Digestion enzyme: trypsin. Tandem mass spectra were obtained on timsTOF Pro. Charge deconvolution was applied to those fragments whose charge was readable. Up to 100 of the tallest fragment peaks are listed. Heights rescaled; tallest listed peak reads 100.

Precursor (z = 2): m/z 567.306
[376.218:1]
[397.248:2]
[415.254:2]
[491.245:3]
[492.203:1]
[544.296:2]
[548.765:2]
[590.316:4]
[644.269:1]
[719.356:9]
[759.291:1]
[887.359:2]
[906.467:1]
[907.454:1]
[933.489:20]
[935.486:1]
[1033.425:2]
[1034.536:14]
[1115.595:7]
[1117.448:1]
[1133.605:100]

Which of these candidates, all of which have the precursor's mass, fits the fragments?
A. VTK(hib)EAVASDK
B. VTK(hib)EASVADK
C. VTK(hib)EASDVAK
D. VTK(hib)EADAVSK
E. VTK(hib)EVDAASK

Candidate E. Matched b and y ions: 6 for A, 6 for B, 6 for C, 6 for D and 8 for E.

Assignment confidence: fairly high, 90%
Assigned peaks:
- y_4+, 376.218
- y_5+, 491.245
- y_6+, 590.316
- y_7+, 719.356
- y_8+, 933.489
- y_9+, 1034.536
- b_3+, 415.254
- b_4+, 544.296
- b_3-H2O+, 397.248
- p+, 1133.605